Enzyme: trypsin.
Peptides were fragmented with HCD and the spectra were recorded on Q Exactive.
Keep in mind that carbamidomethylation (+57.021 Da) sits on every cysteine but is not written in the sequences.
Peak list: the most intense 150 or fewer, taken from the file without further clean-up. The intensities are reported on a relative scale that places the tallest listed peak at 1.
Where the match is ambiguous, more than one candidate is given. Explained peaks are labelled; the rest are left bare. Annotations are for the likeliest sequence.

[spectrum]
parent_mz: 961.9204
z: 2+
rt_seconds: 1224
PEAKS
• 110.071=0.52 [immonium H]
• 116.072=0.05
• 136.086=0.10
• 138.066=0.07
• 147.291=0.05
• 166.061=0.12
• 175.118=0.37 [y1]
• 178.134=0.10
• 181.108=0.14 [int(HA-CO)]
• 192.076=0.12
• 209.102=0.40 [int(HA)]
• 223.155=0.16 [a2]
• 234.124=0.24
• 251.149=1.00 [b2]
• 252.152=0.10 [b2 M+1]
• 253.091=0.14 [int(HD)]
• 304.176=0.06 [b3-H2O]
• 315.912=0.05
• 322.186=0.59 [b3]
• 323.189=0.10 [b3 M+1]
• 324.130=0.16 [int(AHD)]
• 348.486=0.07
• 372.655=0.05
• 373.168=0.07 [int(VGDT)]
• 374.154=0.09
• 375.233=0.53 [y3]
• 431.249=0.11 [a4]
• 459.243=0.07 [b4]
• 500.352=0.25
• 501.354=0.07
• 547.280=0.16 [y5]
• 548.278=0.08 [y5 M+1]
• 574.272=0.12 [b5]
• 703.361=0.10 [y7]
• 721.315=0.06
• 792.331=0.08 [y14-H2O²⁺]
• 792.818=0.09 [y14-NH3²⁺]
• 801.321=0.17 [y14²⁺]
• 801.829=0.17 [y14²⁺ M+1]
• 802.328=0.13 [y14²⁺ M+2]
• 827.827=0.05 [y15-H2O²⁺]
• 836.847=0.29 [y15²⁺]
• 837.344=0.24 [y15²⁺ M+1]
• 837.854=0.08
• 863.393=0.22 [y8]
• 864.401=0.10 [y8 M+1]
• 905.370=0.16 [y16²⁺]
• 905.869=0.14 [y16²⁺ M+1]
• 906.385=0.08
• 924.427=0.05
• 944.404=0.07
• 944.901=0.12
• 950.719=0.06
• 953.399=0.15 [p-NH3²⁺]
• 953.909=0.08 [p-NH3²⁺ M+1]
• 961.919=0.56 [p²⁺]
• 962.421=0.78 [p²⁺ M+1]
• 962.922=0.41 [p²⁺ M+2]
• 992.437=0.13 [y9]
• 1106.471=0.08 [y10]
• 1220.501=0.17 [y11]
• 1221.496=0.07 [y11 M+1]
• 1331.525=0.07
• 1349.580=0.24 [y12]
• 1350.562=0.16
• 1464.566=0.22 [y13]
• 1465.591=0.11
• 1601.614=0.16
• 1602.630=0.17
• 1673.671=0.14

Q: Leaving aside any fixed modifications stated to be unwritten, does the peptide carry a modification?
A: No, none to report.

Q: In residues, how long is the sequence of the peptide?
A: 17 residues long.

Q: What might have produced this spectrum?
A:
1) LHAHDENNECGVGDTVR: 0.99

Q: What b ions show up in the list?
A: b2, b3, b4 and b5.

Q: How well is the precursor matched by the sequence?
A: Theoretical m/z 961.9241; mass error -3.9 ppm.

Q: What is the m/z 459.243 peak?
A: The peak at m/z 459.243 belongs to b4, i.e. the first 4 residues (LHAH), charge 1+.

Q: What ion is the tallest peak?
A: At m/z 251.149: b2, corresponding to the first 2 residues (LH), charge 1+.